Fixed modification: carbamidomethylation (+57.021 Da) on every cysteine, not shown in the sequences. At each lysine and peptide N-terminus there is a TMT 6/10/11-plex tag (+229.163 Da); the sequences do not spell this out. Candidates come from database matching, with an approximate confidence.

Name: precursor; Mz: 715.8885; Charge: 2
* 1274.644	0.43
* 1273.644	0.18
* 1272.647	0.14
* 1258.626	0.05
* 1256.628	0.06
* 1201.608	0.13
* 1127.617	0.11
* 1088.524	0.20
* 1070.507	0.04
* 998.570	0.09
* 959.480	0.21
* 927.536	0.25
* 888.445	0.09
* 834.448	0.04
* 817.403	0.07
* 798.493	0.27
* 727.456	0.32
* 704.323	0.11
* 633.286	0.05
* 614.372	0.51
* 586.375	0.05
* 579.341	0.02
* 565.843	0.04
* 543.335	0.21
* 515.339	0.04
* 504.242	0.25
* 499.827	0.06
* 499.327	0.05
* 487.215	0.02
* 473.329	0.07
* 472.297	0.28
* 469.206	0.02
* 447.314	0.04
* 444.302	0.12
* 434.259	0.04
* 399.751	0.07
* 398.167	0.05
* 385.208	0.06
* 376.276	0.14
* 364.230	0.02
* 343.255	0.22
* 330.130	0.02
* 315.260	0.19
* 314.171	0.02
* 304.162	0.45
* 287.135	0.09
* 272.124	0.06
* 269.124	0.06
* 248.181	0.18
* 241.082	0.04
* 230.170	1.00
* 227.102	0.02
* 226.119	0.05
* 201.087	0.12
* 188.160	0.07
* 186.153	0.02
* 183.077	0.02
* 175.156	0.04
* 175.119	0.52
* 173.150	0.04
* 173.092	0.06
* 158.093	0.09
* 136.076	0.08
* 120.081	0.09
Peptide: LEAAIAEAEER (0.99)
PTMs: only the fixed ones
Elemental formula: C58[13C]4H104N15[15N]O22
Calculated monoisotopic mass: 1429.7616 Da
Intensity explained: 73%
Bond coverage: 10 of 10
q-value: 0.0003
Species: Homo sapiens
Precursor neutral mass: 1429.762 Da
Order not shown by the fragments: none
Explained peaks:
  175.119 y1
  304.162 y2
  504.242 y4
  633.286 y5
  704.323 y6
  817.403 y7
  888.445 y8
  959.480 y9
  1088.524 y10
  343.255 b1
  472.297 b2
  543.335 b3
  614.372 b4
  727.456 b5
  798.493 b6
  927.536 b7
  998.570 b8
  1127.617 b9
  158.093 y1-NH3
  287.135 y2-NH3
  487.215 y4-NH3
  1070.507 y10-H2O
  315.260 a1
  444.302 a2
  515.339 a3
  586.375 a4
  173.092 internal EA-CO
  183.077 internal EA-H2O
  201.087 internal EA
  272.124 internal EAA
  314.171 internal IAE
  330.130 internal EAE
  385.208 internal EAAI
  230.170 whole tag

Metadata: The sample under study is from Homo sapiens. The sample was digested using trypsin. Acquisition details: instrument Q Exactive, fragmentation HCD.